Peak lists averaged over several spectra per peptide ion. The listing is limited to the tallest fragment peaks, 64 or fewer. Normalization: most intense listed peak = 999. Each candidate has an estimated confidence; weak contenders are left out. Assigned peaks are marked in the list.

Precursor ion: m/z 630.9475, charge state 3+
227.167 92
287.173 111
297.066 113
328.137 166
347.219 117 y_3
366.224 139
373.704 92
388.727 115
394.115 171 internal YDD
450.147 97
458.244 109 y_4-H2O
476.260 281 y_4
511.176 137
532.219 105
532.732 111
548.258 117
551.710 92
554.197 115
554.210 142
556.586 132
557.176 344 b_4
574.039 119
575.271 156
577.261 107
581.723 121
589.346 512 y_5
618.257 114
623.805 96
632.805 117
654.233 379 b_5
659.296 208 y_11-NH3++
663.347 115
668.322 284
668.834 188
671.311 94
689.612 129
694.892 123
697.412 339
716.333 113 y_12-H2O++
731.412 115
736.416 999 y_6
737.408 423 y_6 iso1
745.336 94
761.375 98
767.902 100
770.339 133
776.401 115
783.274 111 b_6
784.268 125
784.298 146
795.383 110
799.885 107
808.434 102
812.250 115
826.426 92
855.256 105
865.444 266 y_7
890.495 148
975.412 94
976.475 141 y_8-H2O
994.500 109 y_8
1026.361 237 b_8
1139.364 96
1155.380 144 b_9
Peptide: YYDDPENEEFLESLK - almost certain, 99%
Molecular formula: C85H119N17O32 | Intensity explained: 44% | Stretches of unproven order: Y1-D4, S13-K15

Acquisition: The sample originates from Zea mays. Peptide fragmentation: CID.